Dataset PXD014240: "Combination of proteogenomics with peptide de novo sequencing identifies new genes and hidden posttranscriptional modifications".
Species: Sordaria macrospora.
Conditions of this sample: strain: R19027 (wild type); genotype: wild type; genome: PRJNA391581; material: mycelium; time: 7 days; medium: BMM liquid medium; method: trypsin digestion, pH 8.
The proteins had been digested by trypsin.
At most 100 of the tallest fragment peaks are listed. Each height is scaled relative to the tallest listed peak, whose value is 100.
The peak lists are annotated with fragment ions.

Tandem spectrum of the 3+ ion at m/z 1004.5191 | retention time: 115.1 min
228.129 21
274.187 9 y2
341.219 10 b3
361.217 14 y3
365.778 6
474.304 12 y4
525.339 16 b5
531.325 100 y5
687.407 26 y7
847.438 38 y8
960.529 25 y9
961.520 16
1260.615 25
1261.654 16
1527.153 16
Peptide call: VQLLAIGEELQDALEEGDQLC(cam)GVGLSVR
Conf.: 90%
Could also be: none in contention
Modified residues: carbamidomethylation on C21
Formula: C128H215N35O46S
Monoisotopic mass: 3010.5281 Da
Precursor mass error: +2.4 ppm
Intensity explained: 72%
Bond coverage: 9 of 27
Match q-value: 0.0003
Species: Sordaria macrospora
Measured neutral mass: 3010.535 Da